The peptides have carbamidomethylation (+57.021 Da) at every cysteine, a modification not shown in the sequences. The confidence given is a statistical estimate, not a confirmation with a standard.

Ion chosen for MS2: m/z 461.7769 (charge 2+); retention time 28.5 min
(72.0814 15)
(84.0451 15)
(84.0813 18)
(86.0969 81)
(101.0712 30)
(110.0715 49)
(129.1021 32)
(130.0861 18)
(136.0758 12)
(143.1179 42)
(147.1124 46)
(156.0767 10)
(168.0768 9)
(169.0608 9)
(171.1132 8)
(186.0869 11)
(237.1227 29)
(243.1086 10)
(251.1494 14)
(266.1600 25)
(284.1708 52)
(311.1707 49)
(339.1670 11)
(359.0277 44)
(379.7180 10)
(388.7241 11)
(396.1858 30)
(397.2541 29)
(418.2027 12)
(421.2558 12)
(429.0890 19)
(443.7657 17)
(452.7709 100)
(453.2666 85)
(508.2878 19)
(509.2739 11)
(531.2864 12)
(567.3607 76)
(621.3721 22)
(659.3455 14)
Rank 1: QGGIGIIHK (confident)
Mods: none | Molecular formula: C41H71N13O11 | Mass error: -0.4 ppm | Share of listed intensity explained: 79% | Neutral mass: 921.539 Da | Residues whose order the peaks leave open: Q1-G2, G5-I6
Fragment annotation: [(452.7709, "parent-H2O++"), (453.2666, "parent-NH3++"), (86.0969, "imm(L/I)"), (567.3607, "y5"), (284.1708, "y2"), (110.0715, "imm(H)"), (147.1124, "y1"), (143.1179, "int GI-CO"), (129.1021, "y1-H2O"), (101.0712, "a1"), (396.1858, "b5-NH3"), (397.2541, "y3"), (266.1600, "y2-H2O"), (621.3721, "b7-H2O"), (508.2878, "b6-H2O"), (130.0861, "y1-NH3"), (84.0813, "imm(K-NH3)"), (84.0451, "imm(Q-NH3)"), (251.1494, "int IH"), (421.2558, "int GIIH"), (339.1670, "b4-NH3"), (509.2739, "b6-NH3"), (186.0869, "b2"), (388.7241, "b8++"), (379.7180, "b8-H2O++"), (243.1086, "b3"), (169.0608, "b2-NH3"), (168.0768, "b2-H2O"), (171.1132, "int GI")]

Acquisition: The proteins were cleaved with trypsin.